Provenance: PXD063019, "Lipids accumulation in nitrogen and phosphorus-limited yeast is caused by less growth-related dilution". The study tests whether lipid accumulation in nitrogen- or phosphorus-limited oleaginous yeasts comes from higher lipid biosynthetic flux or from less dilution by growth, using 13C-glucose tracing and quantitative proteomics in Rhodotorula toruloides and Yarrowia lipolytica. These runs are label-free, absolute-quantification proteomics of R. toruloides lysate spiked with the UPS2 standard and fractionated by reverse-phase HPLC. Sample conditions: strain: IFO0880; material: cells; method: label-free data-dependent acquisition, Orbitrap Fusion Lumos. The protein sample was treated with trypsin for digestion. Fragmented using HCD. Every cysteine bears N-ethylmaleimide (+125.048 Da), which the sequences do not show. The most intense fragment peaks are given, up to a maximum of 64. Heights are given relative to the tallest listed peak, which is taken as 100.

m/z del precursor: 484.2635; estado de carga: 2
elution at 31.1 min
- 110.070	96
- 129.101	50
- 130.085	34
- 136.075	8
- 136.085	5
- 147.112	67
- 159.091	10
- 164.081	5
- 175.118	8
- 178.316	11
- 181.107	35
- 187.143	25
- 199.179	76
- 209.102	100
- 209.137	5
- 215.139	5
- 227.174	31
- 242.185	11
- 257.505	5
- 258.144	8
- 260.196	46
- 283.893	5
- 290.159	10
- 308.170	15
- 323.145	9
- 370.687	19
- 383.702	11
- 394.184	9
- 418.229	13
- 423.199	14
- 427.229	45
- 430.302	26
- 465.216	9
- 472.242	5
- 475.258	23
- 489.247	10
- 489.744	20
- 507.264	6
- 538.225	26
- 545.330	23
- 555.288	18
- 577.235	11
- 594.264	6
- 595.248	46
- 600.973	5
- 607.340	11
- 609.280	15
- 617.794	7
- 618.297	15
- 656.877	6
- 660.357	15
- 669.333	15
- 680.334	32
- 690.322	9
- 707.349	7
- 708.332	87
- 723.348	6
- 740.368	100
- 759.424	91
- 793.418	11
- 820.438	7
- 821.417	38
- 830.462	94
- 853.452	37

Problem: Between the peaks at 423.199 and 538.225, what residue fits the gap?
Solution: The gap is 115.026, which matches asparagine (N) with deamidation, residue mass 115.027.

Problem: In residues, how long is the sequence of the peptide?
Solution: Its length is 9 residues.

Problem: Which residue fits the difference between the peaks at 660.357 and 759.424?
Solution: gap=99.067; residue=valine (V); residue mass=99.068

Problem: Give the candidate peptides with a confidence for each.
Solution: HAVDN[+0.9840]GILK
Confidence: confident, 99%

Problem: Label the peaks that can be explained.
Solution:
b2	209.10
immonium H	110.07
y8	830.46
y7	759.42
b7	708.33
int(IL-CO)	199.18
y1	147.11
y1-H2O	129.10
b6	595.25
y2	260.20
b8	821.42
a2	181.11
y1-NH3	130.09
a7	680.33
int(IL)	227.17
y4	430.30
b5	538.23
precursor-H2O^2	475.26
y5	545.33
b3	308.17
y6	660.36
b4	423.20
y2-H2O	242.19
b6-H2O	577.24
a8	793.42
b3-H2O	290.16
b7-H2O	690.32